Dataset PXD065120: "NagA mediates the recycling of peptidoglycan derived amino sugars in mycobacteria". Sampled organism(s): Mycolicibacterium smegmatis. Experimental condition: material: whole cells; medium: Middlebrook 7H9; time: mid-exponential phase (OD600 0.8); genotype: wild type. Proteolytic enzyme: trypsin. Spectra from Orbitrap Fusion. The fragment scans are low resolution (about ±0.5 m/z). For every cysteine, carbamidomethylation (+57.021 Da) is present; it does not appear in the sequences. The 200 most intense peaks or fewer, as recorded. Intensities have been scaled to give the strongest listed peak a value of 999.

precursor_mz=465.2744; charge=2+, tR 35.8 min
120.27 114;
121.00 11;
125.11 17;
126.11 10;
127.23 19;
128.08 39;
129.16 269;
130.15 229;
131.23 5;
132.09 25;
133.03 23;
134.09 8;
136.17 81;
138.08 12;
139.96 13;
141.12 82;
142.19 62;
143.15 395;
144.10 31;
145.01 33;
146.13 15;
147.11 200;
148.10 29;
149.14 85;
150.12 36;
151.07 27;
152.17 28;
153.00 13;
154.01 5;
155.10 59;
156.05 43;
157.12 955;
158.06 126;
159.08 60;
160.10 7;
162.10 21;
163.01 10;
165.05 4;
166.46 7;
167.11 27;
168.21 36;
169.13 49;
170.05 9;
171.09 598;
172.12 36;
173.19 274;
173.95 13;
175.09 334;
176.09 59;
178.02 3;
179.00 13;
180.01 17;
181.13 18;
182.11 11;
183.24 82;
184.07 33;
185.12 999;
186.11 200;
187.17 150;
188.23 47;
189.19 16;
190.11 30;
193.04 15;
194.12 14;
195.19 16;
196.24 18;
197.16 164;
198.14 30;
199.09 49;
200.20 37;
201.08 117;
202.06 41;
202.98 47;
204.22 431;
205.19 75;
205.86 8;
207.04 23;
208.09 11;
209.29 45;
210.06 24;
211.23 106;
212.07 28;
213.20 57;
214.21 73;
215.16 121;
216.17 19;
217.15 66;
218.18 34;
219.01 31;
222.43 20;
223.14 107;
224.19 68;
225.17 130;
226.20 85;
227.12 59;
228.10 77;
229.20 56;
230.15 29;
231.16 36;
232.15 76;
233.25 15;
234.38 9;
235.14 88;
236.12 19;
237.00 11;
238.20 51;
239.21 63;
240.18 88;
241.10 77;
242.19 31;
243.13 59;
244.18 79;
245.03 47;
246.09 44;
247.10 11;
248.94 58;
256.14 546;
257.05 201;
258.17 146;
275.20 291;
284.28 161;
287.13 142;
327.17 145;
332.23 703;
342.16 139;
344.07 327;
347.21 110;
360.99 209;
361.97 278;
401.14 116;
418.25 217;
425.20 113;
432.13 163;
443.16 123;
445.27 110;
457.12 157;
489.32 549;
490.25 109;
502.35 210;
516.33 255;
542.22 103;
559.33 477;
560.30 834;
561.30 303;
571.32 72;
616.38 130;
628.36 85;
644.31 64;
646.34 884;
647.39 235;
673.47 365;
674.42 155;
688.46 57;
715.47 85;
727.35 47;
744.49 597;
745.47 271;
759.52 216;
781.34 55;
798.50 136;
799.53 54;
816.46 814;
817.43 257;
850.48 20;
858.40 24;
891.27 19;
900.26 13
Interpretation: IGLSGGIGAGK (prob. 99%)
Mods: none
Monoisotopic mass: 928.5342 Da
Precursor error: +0.1 ppm
Backbone bonds with an ion: 10 of 10
From protein: Dephospho-CoA kinase (coaE, A4ZHS9)
Location: 4-14
Order taken from the database: none
Annotation: y1-H2O = 129.16 | a2 = 143.15 | y1 = 147.11 | b2 = 171.09 | y2 = 204.22 | y5^2 = 223.14 | a3 = 256.14 | y3 = 275.20 | b3 = 284.28 | y4 = 332.23 | y5 = 445.27 | y6 = 502.35 | y7 = 559.33 | y8-H2O = 628.36 | y8 = 646.34 | y8 13C = 647.39 | y9 = 759.52 | y10-H2O = 798.50 | y10 = 816.46 | y10 13C = 817.43